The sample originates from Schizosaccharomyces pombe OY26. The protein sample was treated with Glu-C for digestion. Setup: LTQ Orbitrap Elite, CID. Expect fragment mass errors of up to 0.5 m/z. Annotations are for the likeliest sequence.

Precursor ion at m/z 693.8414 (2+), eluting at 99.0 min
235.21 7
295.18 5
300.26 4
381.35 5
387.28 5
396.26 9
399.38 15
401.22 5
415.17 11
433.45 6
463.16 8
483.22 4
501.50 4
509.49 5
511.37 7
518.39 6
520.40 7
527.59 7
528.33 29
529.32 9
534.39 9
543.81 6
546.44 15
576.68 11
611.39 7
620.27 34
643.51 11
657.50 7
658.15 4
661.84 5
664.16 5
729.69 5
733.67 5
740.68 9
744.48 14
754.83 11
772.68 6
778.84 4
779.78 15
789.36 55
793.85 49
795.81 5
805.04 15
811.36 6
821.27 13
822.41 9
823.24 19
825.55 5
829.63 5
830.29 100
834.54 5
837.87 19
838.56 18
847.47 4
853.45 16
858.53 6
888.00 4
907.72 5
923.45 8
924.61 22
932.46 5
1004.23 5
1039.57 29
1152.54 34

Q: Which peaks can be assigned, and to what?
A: 1152.54 b11 | 620.27 b12^2 | 1039.57 b10 | 924.61 b9 | 853.45 b8 | 744.48 y7 | 643.51 b6 | 534.39 y5 | 463.16 y4 | 235.21 y2 | 511.37 b5-18 | 858.53 y8 | 401.22 b4 | 825.55 a8 | 300.26 b3

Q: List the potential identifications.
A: [+42.0106]-ADATKNPIADLSE (near certain)